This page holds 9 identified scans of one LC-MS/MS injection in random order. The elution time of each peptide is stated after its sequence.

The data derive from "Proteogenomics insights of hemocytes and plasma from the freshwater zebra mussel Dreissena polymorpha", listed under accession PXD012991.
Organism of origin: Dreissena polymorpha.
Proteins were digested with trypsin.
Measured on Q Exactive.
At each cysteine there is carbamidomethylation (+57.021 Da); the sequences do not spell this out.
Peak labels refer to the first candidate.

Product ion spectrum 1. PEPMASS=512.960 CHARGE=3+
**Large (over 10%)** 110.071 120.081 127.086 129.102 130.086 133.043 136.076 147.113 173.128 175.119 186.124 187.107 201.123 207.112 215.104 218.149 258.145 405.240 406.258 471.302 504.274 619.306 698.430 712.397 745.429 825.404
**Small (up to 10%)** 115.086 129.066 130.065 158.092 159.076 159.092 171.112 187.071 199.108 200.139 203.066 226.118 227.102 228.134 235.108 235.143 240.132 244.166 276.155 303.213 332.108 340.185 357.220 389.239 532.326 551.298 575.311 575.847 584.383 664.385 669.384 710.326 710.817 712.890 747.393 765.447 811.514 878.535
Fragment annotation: y1 at 147.113, y2 at 276.155, y3 at 389.239, y6 at 765.447, y7 at 878.535, y9^2+ at 532.326, y10^2+ at 575.847, y13^2+ at 712.397, b2 at 201.123, y1-H2O at 129.102, y1-NH3 at 130.086, y2-H2O at 258.145, a2 at 173.128, imm F at 120.081
Best hit: LSDASGKLTFKLEK (prob. 99%)
RT (min): 40.7

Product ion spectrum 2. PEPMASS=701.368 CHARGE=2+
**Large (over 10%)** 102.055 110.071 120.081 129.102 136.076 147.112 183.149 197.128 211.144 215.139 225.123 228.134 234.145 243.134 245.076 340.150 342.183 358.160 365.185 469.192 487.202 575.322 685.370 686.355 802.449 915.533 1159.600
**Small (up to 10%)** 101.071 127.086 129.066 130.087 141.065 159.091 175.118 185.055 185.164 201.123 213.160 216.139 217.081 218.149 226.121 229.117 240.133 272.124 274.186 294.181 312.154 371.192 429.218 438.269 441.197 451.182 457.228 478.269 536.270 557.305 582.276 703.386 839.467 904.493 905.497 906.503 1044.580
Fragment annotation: y1 at 147.112, y2 at 234.145, y3 at 365.185, y4 at 478.269, y5 at 575.322, y6 at 703.386, y7 at 802.449, y8 at 915.533, y9 at 1044.580, y10 at 1159.600, b2 at 243.134, b3 at 358.160, b4 at 487.202, y1-H2O at 129.102, y1-NH3 at 130.087, y5-H2O at 557.305, y6-H2O at 685.370, y6-NH3 at 686.355, b2-H2O at 225.123, b3-H2O at 340.150, b4-H2O at 469.192, b5-H2O at 582.276, a1 at 102.055, a2 at 215.139, PI-CO internal at 183.149, IV-CO internal at 185.164, LD-CO internal at 201.123, PI internal at 211.144, IV internal at 213.160, DE-CO internal at 217.081, VQ internal at 228.134, LD internal at 229.117, DE internal at 245.076, PIM internal at 342.183, PIMS internal at 429.218, IVQP internal at 438.269, DEIV internal at 457.228, imm Q at 101.071
Best hit: ELDEIVQPIMSK (prob. 99%)
RT (min): 67.0

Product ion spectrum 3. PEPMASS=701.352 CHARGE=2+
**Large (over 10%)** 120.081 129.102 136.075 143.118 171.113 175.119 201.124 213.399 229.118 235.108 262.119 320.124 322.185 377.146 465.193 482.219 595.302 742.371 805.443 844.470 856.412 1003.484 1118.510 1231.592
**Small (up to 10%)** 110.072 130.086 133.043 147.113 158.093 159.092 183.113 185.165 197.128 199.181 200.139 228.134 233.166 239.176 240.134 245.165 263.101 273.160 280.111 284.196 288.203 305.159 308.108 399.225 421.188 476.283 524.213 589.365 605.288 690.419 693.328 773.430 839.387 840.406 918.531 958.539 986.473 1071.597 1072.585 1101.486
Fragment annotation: y1 at 175.119, y2 at 322.185, y3 at 482.219, y4 at 595.302, y5 at 742.371, y6 at 856.412, y7 at 1003.484, y8 at 1118.510, y9 at 1231.592, b2 at 171.113, b3 at 284.196, b4 at 399.225, y1-NH3 at 158.093, y2-NH3 at 305.159, y3-NH3 at 465.193, y6-NH3 at 839.387, y8-NH3 at 1101.486, a2 at 143.118, ID-CO internal at 201.124, ID internal at 229.118, DF-CO internal at 235.108, FN internal at 262.119, DF internal at 263.101, CF-CO internal at 280.111, CF internal at 308.108, DFN internal at 377.146, FLC internal at 421.188, DFNF internal at 524.213, imm F at 120.081, imm C(cam) at 133.043
Best hit: GLIDFNFLCFR (prob. 99%)
Likely also present: IRNEFLALNLLDTITSLR (3+, m/z 701.40): y2 at 288.203, y4 at 476.283, y5 at 589.365, y6 at 690.419, b6 at 773.430, y7 at 805.443, b7 at 844.470, y8 at 918.531, b9 at 1071.597
RT (min): 87.2

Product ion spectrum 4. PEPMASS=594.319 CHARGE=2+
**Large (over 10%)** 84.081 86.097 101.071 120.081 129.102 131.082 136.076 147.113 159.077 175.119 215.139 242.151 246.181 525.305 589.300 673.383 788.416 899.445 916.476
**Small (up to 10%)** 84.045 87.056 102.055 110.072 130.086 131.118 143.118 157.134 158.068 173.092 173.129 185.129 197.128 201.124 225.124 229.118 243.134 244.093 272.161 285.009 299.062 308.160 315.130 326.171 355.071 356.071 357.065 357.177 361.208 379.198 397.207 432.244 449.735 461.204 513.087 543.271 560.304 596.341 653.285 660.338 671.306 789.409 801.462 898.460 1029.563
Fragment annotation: y1 at 147.113, y2 at 246.181, y3 at 361.208, y4 at 432.244, y5 at 560.304, y6 at 673.383, y7 at 788.416, y8 at 916.476, y9 at 1029.563, b2 at 159.077, b3 at 272.161, y1-H2O at 129.102, y1-NH3 at 130.086, y5-NH3 at 543.271, y8-H2O at 898.460, y8-NH3 at 899.445, y8-H2O^2+ at 449.735, a2 at 131.082, AI-CO internal at 157.134, AI internal at 185.129, DL-CO internal at 201.124, DL internal at 229.118, IQ internal at 242.151, QD internal at 244.093, QAD internal at 315.130, IQD internal at 357.177, imm Q-NH3 at 84.045, imm K-NH3 at 84.081, imm L/I at 86.097, imm Q at 101.071
Best hit: SAIQDLQADVK (prob. 99%)
RT (min): 49.5

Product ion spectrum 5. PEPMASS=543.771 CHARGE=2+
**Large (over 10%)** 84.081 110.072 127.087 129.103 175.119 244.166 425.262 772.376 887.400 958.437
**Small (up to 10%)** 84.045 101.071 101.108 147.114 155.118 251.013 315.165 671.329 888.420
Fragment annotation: y1 at 175.119, y3 at 425.262, y5 at 671.329, y6 at 772.376, y7 at 887.400, y8 at 958.437, b3 at 315.165, a1 at 101.108, imm K-NH3 at 84.081, imm H at 110.072
Best hit: KADTMDIHR (prob. 99%)
RT (min): 14.2

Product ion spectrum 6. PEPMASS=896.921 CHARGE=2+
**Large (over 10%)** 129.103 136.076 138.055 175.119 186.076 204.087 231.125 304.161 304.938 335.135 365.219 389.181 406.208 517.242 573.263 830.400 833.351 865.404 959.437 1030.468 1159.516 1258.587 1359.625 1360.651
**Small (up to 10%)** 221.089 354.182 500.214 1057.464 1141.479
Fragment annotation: y1 at 175.119, y2 at 304.161, y5 at 573.263, y7 at 830.400, y8 at 959.437, y9 at 1030.468, y10 at 1159.516, y11 at 1258.587, y12 at 1359.625, b2 at 221.089, b3 at 335.135, b5-H2O at 517.242, imm Y at 136.076
Best hit: YGNVTVEAEEKGPDER (prob. 99%)
RT (min): 31.3

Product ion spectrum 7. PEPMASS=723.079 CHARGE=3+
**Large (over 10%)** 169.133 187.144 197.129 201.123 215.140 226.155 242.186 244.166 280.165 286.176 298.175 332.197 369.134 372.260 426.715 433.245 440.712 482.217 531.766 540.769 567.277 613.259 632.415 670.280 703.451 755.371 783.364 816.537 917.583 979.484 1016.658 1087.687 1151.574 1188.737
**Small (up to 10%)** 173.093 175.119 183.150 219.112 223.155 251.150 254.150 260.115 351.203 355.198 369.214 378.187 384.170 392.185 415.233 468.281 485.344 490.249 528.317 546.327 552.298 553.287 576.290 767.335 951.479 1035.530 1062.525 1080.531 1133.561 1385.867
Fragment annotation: y2 at 244.166, y3 at 372.260, y4 at 485.344, y5 at 632.415, y6 at 703.451, y7 at 816.537, y8 at 917.583, y9 at 1016.658, y10 at 1087.687, y11 at 1188.737, b3 at 369.134, b4 at 482.217, b5 at 613.259, b6 at 670.280, b7 at 783.364, b7^2+ at 392.185, b8^2+ at 440.712, b9 at 979.484, b9^2+ at 490.249, b10 at 1080.531, b10^2+ at 540.769, b11 at 1151.574, b11^2+ at 576.290, y2-H2O at 226.155, b10-H2O at 1062.525, b10-H2O^2+ at 531.766, b11-H2O at 1133.561, a7 at 755.371, PV-CO internal at 169.133, TA internal at 173.093, TL-CO internal at 187.144, PV internal at 197.129, VT internal at 201.123, TL internal at 215.140, AF internal at 219.112, HL-CO internal at 223.155, LK internal at 242.186, HL internal at 251.150, PVT-H2O internal at 280.165, TLA internal at 286.176, PVT internal at 298.175, LAF internal at 332.197, PVTA internal at 369.214, TLAF internal at 433.245, PVTAV internal at 468.281
Best hit: ACHLMGLPVTAVTLAFLKPK (prob. 99%)
RT (min): 78.0

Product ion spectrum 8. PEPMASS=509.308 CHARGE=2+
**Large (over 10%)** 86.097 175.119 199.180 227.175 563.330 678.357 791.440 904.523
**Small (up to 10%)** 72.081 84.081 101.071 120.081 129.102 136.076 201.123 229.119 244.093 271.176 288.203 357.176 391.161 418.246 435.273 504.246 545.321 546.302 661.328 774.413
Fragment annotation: y1 at 175.119, y2 at 288.203, y3 at 435.273, y4 at 563.330, y5 at 678.357, y6 at 791.440, y7 at 904.523, b2 at 227.175, y2-NH3 at 271.176, y3-NH3 at 418.246, y4-H2O at 545.321, y4-NH3 at 546.302, y5-NH3 at 661.328, y6-NH3 at 774.413, a2 at 199.180, LD-CO internal at 201.123, LD internal at 229.119, DQ internal at 244.093, LDQ internal at 357.176, DQF internal at 391.161, LDQF internal at 504.246, imm L/I at 86.097, imm Q at 101.071, imm F at 120.081
Best hit: ILLDQFLR (prob. 99%)
RT (min): 77.4

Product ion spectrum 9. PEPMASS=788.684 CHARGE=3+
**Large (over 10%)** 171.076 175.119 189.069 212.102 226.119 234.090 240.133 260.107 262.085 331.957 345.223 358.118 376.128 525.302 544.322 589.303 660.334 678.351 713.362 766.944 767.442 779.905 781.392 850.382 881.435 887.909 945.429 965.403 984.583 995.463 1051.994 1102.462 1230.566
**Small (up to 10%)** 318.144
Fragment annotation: y1 at 175.119, y3 at 345.223, y7 at 850.382, y8 at 965.403, y9 at 1102.462, y10 at 1230.566, y15^2+ at 887.909, y16^2+ at 945.429, y18^2+ at 1051.994, b2 at 262.085, b3 at 376.128, b3-H2O at 358.118, a2 at 234.090
Best hit: CTNVDSLACLKHDECSEAVR (prob. 99%)
RT (min): 40.0